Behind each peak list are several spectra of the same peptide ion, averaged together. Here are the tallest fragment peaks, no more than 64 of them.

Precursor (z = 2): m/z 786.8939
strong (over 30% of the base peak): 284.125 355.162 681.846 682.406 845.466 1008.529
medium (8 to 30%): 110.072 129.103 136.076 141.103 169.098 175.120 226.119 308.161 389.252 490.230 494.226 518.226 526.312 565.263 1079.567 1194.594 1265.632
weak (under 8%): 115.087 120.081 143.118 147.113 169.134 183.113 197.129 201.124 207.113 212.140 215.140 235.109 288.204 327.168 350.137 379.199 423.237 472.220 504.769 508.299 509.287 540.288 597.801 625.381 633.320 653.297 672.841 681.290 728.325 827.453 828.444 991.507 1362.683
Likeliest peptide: E(pyro)VPADAYYGVHTLR - 0.99
Elemental formula: C72H105N19O21
Matched intensity: 88%
Species: Escherichia coli
Residues the ladder does not order: E1-V2
Labelled peaks:
110.072: imm(H)
136.076: imm(Y)
141.103: internal PA-CO
169.098: internal PA
169.134: internal VP-CO
175.120: y1
183.113: a2
197.129: internal VP
207.113: internal AY-CO
215.140: internal TL
235.109: internal AY
284.125: internal PAD
288.204: y2
308.161: b3
350.137: internal DAY
355.162: internal PADA
379.199: b4
389.252: y3
423.237: y7^2
494.226: b5
504.769: y8^2
508.299: y4-H2O
509.287: y4-NH3
518.226: internal PADAY
526.312: y4
540.288: y9^2
565.263: b6
597.801: y10^2
625.381: y5
633.320: y11^2
672.841: y12-H2O^2
681.290: internal PADAYY
681.846: y12^2
682.406: y6
728.325: b7
827.453: y7-H2O
828.444: y7-NH3
845.466: y7
991.507: y8-NH3
1008.529: y8
1079.567: y9
1194.594: y10
1265.632: y11
1362.683: y12

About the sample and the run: The sample was taken from Escherichia coli. The peptide ions were fragmented by HCD.